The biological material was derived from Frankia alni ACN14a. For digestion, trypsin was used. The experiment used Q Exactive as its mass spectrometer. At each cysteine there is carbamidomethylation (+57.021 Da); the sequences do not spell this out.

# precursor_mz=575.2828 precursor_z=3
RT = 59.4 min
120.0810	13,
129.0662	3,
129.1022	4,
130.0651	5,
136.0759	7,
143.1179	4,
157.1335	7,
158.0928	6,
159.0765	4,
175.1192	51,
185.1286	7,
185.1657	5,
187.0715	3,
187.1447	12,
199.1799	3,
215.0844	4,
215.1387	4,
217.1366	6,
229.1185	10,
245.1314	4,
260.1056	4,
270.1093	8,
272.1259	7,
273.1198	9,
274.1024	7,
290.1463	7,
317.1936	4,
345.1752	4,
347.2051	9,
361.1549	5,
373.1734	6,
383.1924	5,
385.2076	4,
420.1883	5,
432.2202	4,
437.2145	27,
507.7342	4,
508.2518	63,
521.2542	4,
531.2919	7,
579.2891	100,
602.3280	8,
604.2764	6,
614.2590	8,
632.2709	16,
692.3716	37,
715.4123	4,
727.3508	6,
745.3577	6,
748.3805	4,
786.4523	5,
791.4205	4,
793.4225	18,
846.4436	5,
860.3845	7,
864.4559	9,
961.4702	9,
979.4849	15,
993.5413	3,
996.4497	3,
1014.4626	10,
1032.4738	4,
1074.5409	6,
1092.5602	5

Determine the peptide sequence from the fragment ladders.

From precursor m/z 575.2828 and charge 3+, the neutral mass comes to 1722.827 Da.

y series, C-terminal residue first, counted from water plus a proton (19.018):
y1 175.1192: +156.1014 = R
y2 290.1463: +115.0271 = D
y3 437.2145: +147.0682 = F
y4 508.2518: +71.0373 = A
y5 579.2891: +71.0373 = A
y6 692.3716: +113.0825 = L/I
y7 793.4225: +101.0509 = T
y8 864.4559: +71.0334 = A
y9 979.4849: +115.0290 = D
y10 1092.5602: +113.0753 = L/I
Going from the last y ion to the whole peptide (MH+): 631.27 = a stretch of undetermined residues

b ladder as read from the N-terminus, with a proton (1.007) as the base:
b? 129.0662: +128.0589 = a gap that may be Q, or A + G (this step gives no order)
b? 260.1056: +131.0394 = M
b? 361.1549: +101.0493 = T
b? 632.2709: +271.1160 = a gap that may be D + R (this step gives no order)
b? 745.3577: +113.0868 = L/I
b? 860.3845: +115.0268 = D
b? 1032.4738: +172.0893 = a gap that may be A + T (this step gives no order)

Partial sequence: [128.0589 Da]MT[271.1160 Da]LDATLAAFDR. L stands for leucine or isoleucine, which have the same mass.

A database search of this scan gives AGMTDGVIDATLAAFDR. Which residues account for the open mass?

128.0589 = AG (calculated 128.059)
271.1160 = DGV (calculated 271.117)
Peptide mass: 1722.825 Da (calculated).

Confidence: 99%
Peak identities: Imm-F (120.08) | b2 (129.07) | int. LA-28 (157.13) | y1-17 (158.09) | int. DA-28 (159.08) | y1 (175.12) | int. LA (185.13) | int. DA (187.07) | int. TL-28 (187.14) | int. TL (215.14) | int. ID (229.12) | b3 (260.11) | int. DGV (272.13) | y2-17 (273.12) | int. TDG (274.10) | y2 (290.15) | b4 (361.15) | int. TDGV (373.17) | int. DGVI (385.21) | y3-17 (420.19) | y3 (437.21) | y4 (508.25) | y5 (579.29) | a7 (604.28) | b7-18 (614.26) | b7 (632.27) | y6 (692.37) | b8-18 (727.35) | b8 (745.36) | y7 (793.42) | y8-18 (846.44) | b9 (860.38) | y8 (864.46) | y9-18 (961.47) | y9 (979.48) | b11-18 (1014.46) | b11 (1032.47) | y10 (1092.56)